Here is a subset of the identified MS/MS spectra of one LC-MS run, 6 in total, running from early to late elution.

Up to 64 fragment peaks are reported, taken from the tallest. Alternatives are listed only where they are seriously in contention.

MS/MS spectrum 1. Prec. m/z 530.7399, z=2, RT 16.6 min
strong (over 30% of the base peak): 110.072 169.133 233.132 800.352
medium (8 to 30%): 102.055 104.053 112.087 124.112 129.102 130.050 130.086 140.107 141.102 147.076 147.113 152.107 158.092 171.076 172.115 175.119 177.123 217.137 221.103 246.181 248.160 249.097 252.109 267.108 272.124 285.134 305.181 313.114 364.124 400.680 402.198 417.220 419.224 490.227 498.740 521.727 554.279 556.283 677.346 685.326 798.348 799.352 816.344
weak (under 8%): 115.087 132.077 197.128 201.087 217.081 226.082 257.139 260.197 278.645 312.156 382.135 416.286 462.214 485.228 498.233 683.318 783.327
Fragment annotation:
m/z 102.055: imm. E
m/z 104.053: imm. M
m/z 110.072: imm. H
m/z 112.087: imm. R-NH3
m/z 158.092: y1-NH3
m/z 175.119: y1
m/z 197.128: b2-CH4SO
m/z 233.132: a2
m/z 312.156: b3-CH4SO
m/z 364.124: DEH-H2O internal
m/z 382.135: DEH internal
m/z 417.220: y3
m/z 554.279: y4
m/z 683.318: y5
m/z 798.348: y6
m/z 799.352: y6 13C
m/z 800.352: y6 13C2
Assignment: M[Oxidation]IDEHNQR selected as M+2
Assignment confidence: 85%
Not ruled out: nothing close
Elemental formula: C41H67N15O16S
Neutral mass: 1059.465 Da (M+2 peak)
Order not shown by the fragments: M1-I2, N6-Q7

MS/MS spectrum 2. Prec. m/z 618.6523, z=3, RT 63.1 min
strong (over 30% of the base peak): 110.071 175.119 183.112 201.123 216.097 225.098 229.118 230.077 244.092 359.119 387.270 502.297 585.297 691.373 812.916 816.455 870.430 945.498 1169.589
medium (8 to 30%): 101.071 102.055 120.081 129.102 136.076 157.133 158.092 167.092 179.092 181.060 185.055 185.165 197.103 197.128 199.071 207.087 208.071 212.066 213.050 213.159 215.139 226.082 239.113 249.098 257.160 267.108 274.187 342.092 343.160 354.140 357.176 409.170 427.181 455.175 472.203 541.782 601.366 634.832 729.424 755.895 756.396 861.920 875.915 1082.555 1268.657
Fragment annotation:
m/z 101.071: imm. Q
m/z 102.055: imm. E
m/z 110.071: imm. H
m/z 158.092: y1-NH3
m/z 175.119: y1
m/z 185.165: LV-CO internal
m/z 197.103: SH-CO internal
m/z 201.123: a2
m/z 207.087: SH-H2O internal
m/z 213.159: LV internal
m/z 216.097: SQ internal
m/z 225.098: SH internal
m/z 226.082: NE-H2O internal
m/z 229.118: b2
m/z 230.077: DN internal
m/z 239.113: HE-CO internal
m/z 244.092: NE internal
m/z 249.098: HE-H2O internal
m/z 257.160: y2-NH3
m/z 267.108: HE internal
m/z 274.187: y2
m/z 343.160: b3
m/z 354.140: SHE internal
m/z 357.176: NEL internal
m/z 359.119: DNE internal
m/z 387.270: y3
m/z 455.175: b4-NH3
m/z 472.203: b4
m/z 502.297: y4
m/z 541.782: y9²⁺
m/z 601.366: y5
m/z 634.832: y11²⁺
m/z 691.373: y12²⁺
m/z 729.424: y6
m/z 755.895: y13²⁺
m/z 756.396: y13²⁺ 13C
m/z 812.916: y14²⁺
m/z 816.455: y7
m/z 861.920: y15-NH3²⁺
m/z 870.430: y15²⁺
m/z 945.498: y8
m/z 1082.555: y9
m/z 1169.589: y10
m/z 1268.657: y11
Assignment: LDNELVSHESQVDLVR selected as M+1
Assignment confidence: 99%
Not ruled out: nothing close
Elemental formula: C78H129N23O29
Taxon: Brugia malayi
Neutral mass: 1852.935 Da (M+1 peak)
Order not shown by the fragments: none

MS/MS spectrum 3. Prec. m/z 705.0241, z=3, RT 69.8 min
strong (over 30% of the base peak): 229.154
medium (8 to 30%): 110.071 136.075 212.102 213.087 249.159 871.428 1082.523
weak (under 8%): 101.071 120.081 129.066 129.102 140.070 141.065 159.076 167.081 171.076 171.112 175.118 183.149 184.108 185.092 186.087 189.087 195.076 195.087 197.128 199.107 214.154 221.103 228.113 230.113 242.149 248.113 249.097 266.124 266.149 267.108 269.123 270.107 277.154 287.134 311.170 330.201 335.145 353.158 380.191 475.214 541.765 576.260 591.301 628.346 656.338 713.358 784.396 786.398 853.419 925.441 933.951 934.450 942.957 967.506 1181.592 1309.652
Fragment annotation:
m/z 101.071: imm. Q
m/z 110.071: imm. H
m/z 129.066: GA internal
m/z 136.075: imm. Y
m/z 141.065: AS-H2O internal
m/z 159.076: AS internal
m/z 167.081: SP-H2O internal
m/z 171.076: TS-H2O internal
m/z 171.112: TP-CO internal
m/z 184.108: PN-CO internal
m/z 185.092: SP internal
m/z 186.087: GQ internal
m/z 189.087: TS internal
m/z 195.087: HG internal
m/z 199.107: TP internal
m/z 212.102: PN internal
m/z 229.154: y2
m/z 230.113: QT internal
m/z 249.097: EH-H2O internal
m/z 249.159: a2
m/z 266.124: HGA internal
m/z 267.108: EH internal
m/z 269.123: TGQ-H2O internal
m/z 277.154: b2
m/z 287.134: TGQ internal
m/z 311.170: PNV internal
m/z 330.201: y3
m/z 353.158: HGAS internal
m/z 380.191: LEH internal
m/z 541.765: b10²⁺
m/z 591.301: b11²⁺
m/z 628.346: a5
m/z 656.338: b5
m/z 713.358: b6
m/z 784.396: b7
m/z 786.398: y8-H2O
m/z 853.419: b8-H2O
m/z 871.428: b8
m/z 933.951: b18-H2O²⁺
m/z 934.450: b18-NH3²⁺
m/z 942.957: b18²⁺
m/z 1082.523: b10
m/z 1181.592: b11
m/z 1309.652: b12
Assignment: YLLEHGASPNVQTSTGQTPL
Assignment confidence: 99%
Not ruled out: nothing close
Elemental formula: C92H145N25O32
Precursor error: +0.8 ppm
Neutral mass: 2112.050 Da
Order not shown by the fragments: Y1-L2, L3-H5, P9-N10, T13-Q17, P19-L20

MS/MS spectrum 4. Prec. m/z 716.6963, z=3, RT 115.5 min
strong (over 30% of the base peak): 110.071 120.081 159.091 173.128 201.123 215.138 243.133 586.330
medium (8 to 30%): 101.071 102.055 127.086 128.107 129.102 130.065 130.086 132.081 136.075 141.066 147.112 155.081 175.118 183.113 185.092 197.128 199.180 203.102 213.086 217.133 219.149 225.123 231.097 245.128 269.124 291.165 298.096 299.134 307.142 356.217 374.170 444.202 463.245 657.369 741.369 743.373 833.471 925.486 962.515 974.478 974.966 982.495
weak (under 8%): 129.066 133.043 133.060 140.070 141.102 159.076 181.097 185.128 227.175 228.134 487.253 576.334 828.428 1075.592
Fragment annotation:
m/z 102.055: imm. E
m/z 120.081: imm. F
m/z 175.118: y1
m/z 203.102: a2
m/z 213.086: b2-H2O
m/z 231.097: b2
m/z 269.124: PGN internal
m/z 299.134: PSN internal
m/z 374.170: PFE internal
m/z 463.245: y9²⁺
m/z 487.253: PFEI internal
m/z 586.330: y5
m/z 657.369: y6
m/z 828.428: y8
m/z 925.486: y9
m/z 982.495: y10
Assignment: TETPFEIFVTGPGNAPSNIR selected as M+1
Assignment confidence: 90%
Not ruled out: nothing close
Elemental formula: C96H147N25O31
Taxon: Brugia malayi
Neutral mass: 2147.067 Da (M+1 peak)
Order not shown by the fragments: T1-E2, T3-T10, G13-N14, P16-I19

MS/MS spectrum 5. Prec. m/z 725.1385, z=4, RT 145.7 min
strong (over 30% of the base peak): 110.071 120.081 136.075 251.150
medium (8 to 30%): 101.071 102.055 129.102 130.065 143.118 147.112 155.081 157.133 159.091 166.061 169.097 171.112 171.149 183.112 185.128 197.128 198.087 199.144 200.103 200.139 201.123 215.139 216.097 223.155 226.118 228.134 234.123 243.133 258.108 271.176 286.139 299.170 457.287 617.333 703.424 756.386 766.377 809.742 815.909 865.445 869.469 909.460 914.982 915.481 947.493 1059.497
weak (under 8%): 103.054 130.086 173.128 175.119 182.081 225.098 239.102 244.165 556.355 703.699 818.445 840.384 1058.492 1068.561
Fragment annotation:
m/z 101.071: imm. Q
m/z 102.055: imm. E
m/z 120.081: imm. F
m/z 129.102: y1-H2O
m/z 130.086: y1-NH3
m/z 147.112: y1
m/z 157.133: a2
m/z 185.128: b2
m/z 228.134: GGI internal
m/z 244.165: y2
m/z 271.176: a4
m/z 299.170: b4
m/z 457.287: y4
m/z 556.355: y5
m/z 703.424: y6
m/z 756.386: b8
m/z 766.377: y13²⁺
m/z 815.909: y14²⁺
m/z 818.445: y7
m/z 865.445: y15²⁺
m/z 869.469: b9
m/z 914.982: y16²⁺
m/z 915.481: y16²⁺ 13C
m/z 947.493: y8
m/z 1068.561: b11
Assignment: IAGGISQEIAQVVVDNQNIEDFVGRPK selected as M+1
Assignment confidence: 99%
Not ruled out: nothing close
Elemental formula: C126H206N36O42
Taxon: Brugia malayi
Neutral mass: 2896.525 Da (M+1 peak)
Order not shown by the fragments: I1-A2, I5-E8, A10-Q11, D15-I19, G24-R25

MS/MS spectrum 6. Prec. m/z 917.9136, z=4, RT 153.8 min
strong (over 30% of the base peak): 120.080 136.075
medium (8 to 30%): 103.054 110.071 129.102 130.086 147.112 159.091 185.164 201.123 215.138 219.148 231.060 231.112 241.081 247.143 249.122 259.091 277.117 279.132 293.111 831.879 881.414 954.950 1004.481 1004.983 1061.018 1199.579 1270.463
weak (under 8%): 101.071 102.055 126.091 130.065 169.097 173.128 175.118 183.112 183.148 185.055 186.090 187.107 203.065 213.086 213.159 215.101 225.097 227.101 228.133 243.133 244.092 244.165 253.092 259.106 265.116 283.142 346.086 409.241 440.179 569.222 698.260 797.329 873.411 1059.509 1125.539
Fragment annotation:
m/z 101.071: imm. Q
m/z 102.055: a1
m/z 110.071: imm. H
m/z 120.080: imm. F
m/z 129.102: y1-H2O
m/z 130.086: y1-NH3
m/z 136.075: imm. Y
m/z 147.112: y1
m/z 169.097: VS-H2O internal
m/z 173.128: SL-CO internal
m/z 183.112: SL-H2O internal
m/z 185.164: IV-CO internal
m/z 187.107: VS internal
m/z 201.123: SL internal
m/z 203.065: DD-CO internal
m/z 213.159: IV internal
m/z 215.101: VD internal
m/z 215.138: EI-CO internal
m/z 219.148: VF-CO internal
m/z 225.097: HS internal
m/z 228.133: LN internal
m/z 231.060: DD internal
m/z 241.081: EE-H2O internal
m/z 243.133: EI internal
m/z 244.092: DQ internal
m/z 247.143: VF internal
m/z 249.122: a2
m/z 253.092: DH internal
m/z 259.091: EE internal
m/z 259.106: b2-H2O
m/z 265.116: YE-CO internal
m/z 277.117: b2
m/z 293.111: YE internal
m/z 346.086: DDD internal
m/z 409.241: y3
m/z 440.179: b3
m/z 569.222: b4
m/z 698.260: b5
m/z 797.329: b6
m/z 831.879: y14²⁺
m/z 881.414: y15²⁺
m/z 954.950: y16²⁺
m/z 1004.481: y17²⁺
m/z 1004.983: y17²⁺ 13C
m/z 1061.018: y18²⁺
m/z 1125.539: y19²⁺
m/z 1270.463: b10
Assignment: EFYEEVDDDQFEIVFVSLDHSEEDLNNYVK selected as M+2
Assignment confidence: 90%
Not ruled out: nothing close
Elemental formula: C164H232N36O60
Neutral mass: 3667.625 Da (M+2 peak)
Order not shown by the fragments: E1-F2, D7-Q10, S17-N27, Y28-V29

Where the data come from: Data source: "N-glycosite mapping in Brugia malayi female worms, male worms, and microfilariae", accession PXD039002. The sample was taken from Brugia malayi. Recorded for this sample: material: microfilariae; time: microfilariae; treatment: PNGase F deglycosylation in 18O water; extract: total tryptic peptides (no enrichment). The protein sample was treated with trypsin for digestion. The measurements used Q Exactive as the mass spectrometer and HCD for fragmentation.